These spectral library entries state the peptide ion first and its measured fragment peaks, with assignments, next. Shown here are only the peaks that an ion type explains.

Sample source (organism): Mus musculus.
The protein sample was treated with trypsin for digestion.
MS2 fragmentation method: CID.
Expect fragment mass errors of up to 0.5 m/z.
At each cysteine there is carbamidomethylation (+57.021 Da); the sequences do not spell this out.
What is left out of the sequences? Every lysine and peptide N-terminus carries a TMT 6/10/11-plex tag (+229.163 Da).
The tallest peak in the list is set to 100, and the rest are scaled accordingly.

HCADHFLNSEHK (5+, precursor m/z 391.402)
184.16|35 = b1++
367.21|28 = b1+
368.55|96 = y7+++
409.20|8 = b8+++
422.26|90 = y5++
425.65|68 = b5++
478.90|97 = y6++
495.25|32 = y2-H2O+
499.31|32 = a2+ or b6++
529.70|100 = y11+++
552.31|30 = y7++
656.24|12 = b9++
Probability: 0.99

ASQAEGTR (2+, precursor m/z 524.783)
158.06|4 = y1-NH3+
175.19|11 = y1+
259.19|3 = y2-NH3+
273.21|5 = a1+
301.34|11 = b1+
315.12|2 = y3-H2O+
316.18|9 = y3-NH3+
333.25|71 = y3+
388.28|6 = b2+
445.15|3 = y4-NH3+
462.15|3 = y4+
516.01|64 = precursor-H2O++
533.16|5 = y5+
587.24|23 = b4+
588.21|2 = b4+ M+1
661.23|4 = y6+
716.21|100 = b5+
717.18|14 = b5+ M+1
748.34|26 = y7+
773.46|17 = b6+
856.34|4 = b7-H2O+
874.27|21 = b7+
875.31|3 = b7+ M+1
Probability: 0.99

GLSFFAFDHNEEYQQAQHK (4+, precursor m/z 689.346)
257.14|15 = y2++
376.22|44 = y1+
513.22|59 = y2+
514.21|15 = y2+ M+1
547.71|86 = y11+++
566.33|23 = y7++
586.06|15 = y12+++
626.30|23 = b9++
634.17|22 = b4+
635.02|28 = y13+++
641.20|22 = y3+
683.28|26 = b10++
684.79|40 = precursor-H2O++++
695.19|16 = y9++ or y4-NH3+
712.21|17 = y4+
747.96|30 = b11++
752.48|49 = y10++
781.11|28 = b5+
782.20|12 = b5+ M+1
793.86|34 = b18+++
812.44|100 = b12++
820.62|15 = y11++
852.24|22 = b6+
878.10|12 = y12++
894.11|57 = b13++
958.14|53 = b14++
1021.89|22 = b15++
1057.63|22 = b16++
1114.34|28 = b8+
1115.41|18 = b8+ M+1
1121.39|14 = b17++
Probability: 0.99

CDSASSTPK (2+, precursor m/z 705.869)
390.08|11 = b1+
473.19|100 = y2+
474.24|6 = y2+ M+1
505.10|98 = b2+
505.95|13 = b2+ M+1
556.16|3 = y3-H2O+
574.13|13 = y3+ or b3-H2O+
592.09|17 = b3+
635.16|6 = a4+
645.13|4 = b4-H2O+
661.21|19 = y4+
662.16|2 = y4+ M+1
663.08|22 = b4+
664.00|3 = b4+ M+1
696.76|79 = precursor-H2O++
722.19|2 = a5+
732.14|2 = b5-H2O+
748.23|25 = y5+
749.11|3 = y5+ M+1
750.13|14 = b5+
819.28|26 = y6+
837.13|17 = b6+
906.37|98 = y7+
910.14|6 = a7+
920.12|29 = b7-H2O+
938.16|46 = b7+
939.28|6 = b7+ M+1
1021.36|19 = y8+
Probability: 0.99